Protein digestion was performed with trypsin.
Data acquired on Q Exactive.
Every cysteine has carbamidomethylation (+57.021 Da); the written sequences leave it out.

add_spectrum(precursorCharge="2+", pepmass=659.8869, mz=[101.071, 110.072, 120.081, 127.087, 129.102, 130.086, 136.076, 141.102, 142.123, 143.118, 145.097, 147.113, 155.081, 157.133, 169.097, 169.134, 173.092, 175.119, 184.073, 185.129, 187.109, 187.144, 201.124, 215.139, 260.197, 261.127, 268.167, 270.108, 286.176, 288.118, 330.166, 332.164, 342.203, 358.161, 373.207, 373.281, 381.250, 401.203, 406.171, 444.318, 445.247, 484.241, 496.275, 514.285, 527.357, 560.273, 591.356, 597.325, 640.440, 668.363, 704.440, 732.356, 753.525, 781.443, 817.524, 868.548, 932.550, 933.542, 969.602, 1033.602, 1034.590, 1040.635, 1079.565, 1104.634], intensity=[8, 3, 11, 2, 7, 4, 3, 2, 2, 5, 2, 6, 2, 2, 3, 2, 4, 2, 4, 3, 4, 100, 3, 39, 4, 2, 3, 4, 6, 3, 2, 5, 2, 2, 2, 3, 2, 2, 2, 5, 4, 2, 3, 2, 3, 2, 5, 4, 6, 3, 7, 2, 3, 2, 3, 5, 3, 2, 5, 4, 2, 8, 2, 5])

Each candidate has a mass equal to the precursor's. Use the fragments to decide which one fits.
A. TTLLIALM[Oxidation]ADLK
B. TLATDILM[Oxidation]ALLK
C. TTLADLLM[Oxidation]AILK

Option B.

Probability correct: 99%
Peak identities: 129.102 [y_1-18], 130.086 [y_1-17], 145.097 [int(AT-28)], 147.113 [y_1], 155.081 [int(AT-18)], 157.133 [int(LA-28)], 173.092 [int(AT)], 185.129 [int(LA)], 187.144 [a_2], 215.139 [b_2], 260.197 [y_2], 261.127 [int(LM[Oxidation])], 268.167 [b_3-18], 270.108 [int(ATD-18)], 286.176 [b_3], 288.118 [int(ATD)], 330.166 [int(TDI)], 332.164 [int(LM[Oxidation]A)], 342.203 [int(DIL)], 373.281 [y_3], 401.203 [int(LATD)], 444.318 [y_4], 445.247 [int(ILM[Oxidation]A)], 484.241 [b_5-18], 527.357 [y_5-64], 591.356 [y_5], 597.325 [b_6-18], 640.440 [y_6-64], 704.440 [y_6], 753.525 [y_7-64], 817.524 [y_7], 868.548 [y_8-64], 932.550 [y_8], 969.602 [y_9-64], 1033.602 [y_9], 1040.635 [y_10-64], 1104.634 [y_10]